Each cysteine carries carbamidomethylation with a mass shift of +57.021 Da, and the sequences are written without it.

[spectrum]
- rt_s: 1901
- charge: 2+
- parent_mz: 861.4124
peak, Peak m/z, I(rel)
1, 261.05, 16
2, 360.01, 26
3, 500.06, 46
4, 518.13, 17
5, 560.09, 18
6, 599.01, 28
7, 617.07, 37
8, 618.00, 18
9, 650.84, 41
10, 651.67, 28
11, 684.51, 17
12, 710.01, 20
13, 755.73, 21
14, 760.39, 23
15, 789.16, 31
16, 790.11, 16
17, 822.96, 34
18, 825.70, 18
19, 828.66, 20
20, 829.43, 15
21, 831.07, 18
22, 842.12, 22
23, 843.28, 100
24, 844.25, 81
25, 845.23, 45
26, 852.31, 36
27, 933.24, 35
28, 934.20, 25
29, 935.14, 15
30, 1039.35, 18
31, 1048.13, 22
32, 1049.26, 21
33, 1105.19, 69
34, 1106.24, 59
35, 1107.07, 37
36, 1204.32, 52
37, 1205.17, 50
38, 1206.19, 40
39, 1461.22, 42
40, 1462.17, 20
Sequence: DSTTIVGDGSTQEAVNK
How sure: secure
Molecular formula: C69H116N20O31 | Calculated mass: 1720.8115 Da | Error: -0.7 ppm | Bond coverage: 9 of 16 | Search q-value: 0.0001 | Order taken from the database: D1-S2, T4-I5, G9-Q12, E13-A14, N16-K17
Peak annotations:
m/z 261.05: y2
m/z 360.01: y3
m/z 560.09: y5
m/z 933.24: y9
m/z 1048.13: y10
m/z 1105.19: y11
m/z 1204.32: y12
m/z 710.01: y14^2
m/z 760.39: y15^2
m/z 518.13: b5
m/z 617.07: b6
m/z 500.06: b5-18
m/z 599.01: b6-18
m/z 789.16: y7 or b8
m/z 852.31: precursor-18^2
m/z 618.00: b6 iso1
m/z 934.20: y9 iso1
m/z 1106.24: y11 iso1
m/z 1205.17: y12 iso1

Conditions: For digestion, trypsin was used. The fragments were produced by CID. Expect fragment mass errors of up to 0.5 m/z.